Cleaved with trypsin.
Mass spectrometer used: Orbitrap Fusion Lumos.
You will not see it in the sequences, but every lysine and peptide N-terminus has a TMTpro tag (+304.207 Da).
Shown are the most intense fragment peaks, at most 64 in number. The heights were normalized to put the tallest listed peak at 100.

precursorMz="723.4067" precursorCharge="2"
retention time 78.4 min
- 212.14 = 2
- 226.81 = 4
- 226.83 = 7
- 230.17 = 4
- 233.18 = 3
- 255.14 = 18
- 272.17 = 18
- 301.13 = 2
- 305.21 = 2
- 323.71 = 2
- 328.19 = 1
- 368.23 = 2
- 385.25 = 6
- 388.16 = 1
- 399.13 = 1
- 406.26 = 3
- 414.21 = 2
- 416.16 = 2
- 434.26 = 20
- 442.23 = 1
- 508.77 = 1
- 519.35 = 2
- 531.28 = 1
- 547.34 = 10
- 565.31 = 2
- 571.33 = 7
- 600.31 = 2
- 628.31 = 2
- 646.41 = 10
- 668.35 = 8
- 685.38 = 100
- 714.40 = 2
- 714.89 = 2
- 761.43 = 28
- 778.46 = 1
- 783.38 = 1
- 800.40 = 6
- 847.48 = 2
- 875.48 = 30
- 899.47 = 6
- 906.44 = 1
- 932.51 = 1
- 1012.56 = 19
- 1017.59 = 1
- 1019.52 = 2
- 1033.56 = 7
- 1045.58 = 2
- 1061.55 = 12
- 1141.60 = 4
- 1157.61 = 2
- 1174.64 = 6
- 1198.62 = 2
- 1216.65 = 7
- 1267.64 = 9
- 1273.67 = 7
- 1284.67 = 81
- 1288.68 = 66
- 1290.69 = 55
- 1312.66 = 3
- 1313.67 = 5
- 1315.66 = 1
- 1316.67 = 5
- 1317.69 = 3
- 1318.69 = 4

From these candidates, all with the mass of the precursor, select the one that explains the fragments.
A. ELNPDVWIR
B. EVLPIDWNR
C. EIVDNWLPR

Choose C, EIVDNWLPR. For the b and y ions, the match counts are 4 for A, 4 for B and 14 for C.

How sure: very high, 99%
Fragment matches: y2-NH3 at 255.14 | y2 at 272.17 | internal NW at 301.13 | cleaved tag at 305.21 | internal IVD at 328.19 | y3-NH3 at 368.23 | y3 at 385.25 | a1 at 406.26 | internal NWL at 414.21 | internal DNW at 416.16 | b1 at 434.26 | internal IVDN at 442.23 | a2 at 519.35 | b2 at 547.34 | y4 at 571.33 | b3 at 646.41 | y5-NH3 at 668.35 | y5 at 685.38 | precursor-H2O^2 at 714.40 | precursor-NH3^2 at 714.89 | b4 at 761.43 | y6-NH3 at 783.38 | y6 at 800.40 | a5 at 847.48 | b5 at 875.48 | y7 at 899.47 | y8 at 1012.56 | a6 at 1033.56 | b6 at 1061.55 | b7-NH3 at 1157.61 | b7 at 1174.64